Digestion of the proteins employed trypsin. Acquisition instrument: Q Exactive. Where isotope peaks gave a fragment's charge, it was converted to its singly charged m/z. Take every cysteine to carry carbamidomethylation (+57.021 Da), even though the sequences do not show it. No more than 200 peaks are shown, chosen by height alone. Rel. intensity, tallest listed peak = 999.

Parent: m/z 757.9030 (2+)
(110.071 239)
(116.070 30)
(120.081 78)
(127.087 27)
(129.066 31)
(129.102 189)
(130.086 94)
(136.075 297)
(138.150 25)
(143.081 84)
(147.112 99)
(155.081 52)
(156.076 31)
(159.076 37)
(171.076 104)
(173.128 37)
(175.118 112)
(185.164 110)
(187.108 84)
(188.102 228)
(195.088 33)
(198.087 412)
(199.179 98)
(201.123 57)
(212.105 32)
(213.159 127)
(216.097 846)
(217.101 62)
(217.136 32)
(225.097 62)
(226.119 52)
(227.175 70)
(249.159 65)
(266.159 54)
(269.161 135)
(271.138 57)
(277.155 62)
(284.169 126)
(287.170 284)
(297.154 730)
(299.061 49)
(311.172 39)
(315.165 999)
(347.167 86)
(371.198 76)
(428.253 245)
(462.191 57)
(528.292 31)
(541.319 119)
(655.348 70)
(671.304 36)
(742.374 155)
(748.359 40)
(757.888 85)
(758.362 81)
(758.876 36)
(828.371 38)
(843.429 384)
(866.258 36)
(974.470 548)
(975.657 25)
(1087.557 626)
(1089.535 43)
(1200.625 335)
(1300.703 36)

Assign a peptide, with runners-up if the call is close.
NTVIIMTSNLGSHK (firm)

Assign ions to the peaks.
y1 147.112, y2 284.169, y3 371.198, y5 541.319, y6 655.348, y7 742.374, y8 843.429, y9 974.470, y10 1087.557, y11 1200.625, b2 216.097, b3 315.165, b4 428.253, y1-H2O 129.102, y1-NH3 130.086, y2-H2O 266.159, b2-H2O 198.087, b3-H2O 297.154, a2 188.102, a3 287.170, int(TV-CO) 173.128, int(VI-CO) 185.164, int(II-CO) 199.179, int(TV) 201.123, int(VI) 213.159, int(SH) 225.097, int(II) 227.175, H immonium 110.071, b2 iso1 217.101

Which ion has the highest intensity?
m/z 315.165 is identified as b3, representing the first 3 residues (NTV), charge 1+.

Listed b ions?
b2, b3 and b4.

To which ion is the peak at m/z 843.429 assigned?
Identity of m/z 843.429: y8 - the last 8 residues (TSNLGSHK), charge 1+.